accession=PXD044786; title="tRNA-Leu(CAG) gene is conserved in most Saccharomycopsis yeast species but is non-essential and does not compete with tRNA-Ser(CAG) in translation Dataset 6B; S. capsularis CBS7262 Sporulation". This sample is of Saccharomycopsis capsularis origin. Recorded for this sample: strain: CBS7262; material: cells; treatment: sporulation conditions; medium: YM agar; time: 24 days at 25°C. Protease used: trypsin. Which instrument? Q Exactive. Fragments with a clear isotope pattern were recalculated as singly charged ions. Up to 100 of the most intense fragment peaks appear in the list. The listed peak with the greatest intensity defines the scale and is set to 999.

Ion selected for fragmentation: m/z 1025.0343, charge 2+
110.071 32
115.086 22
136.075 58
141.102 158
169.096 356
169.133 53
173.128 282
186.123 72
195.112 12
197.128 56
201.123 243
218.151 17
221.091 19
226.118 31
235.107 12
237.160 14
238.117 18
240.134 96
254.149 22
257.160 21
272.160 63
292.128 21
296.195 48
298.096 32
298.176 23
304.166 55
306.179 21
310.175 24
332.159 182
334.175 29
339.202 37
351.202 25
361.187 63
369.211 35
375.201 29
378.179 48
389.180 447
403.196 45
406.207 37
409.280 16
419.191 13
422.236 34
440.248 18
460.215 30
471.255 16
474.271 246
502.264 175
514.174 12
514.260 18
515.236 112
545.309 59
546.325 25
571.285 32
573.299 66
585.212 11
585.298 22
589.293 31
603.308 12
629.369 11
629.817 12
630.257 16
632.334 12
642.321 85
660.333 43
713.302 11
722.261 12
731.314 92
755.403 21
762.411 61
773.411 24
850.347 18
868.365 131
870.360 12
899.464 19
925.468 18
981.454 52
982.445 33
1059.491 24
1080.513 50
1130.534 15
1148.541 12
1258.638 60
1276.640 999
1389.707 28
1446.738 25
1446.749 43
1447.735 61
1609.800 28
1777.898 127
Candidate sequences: no confident match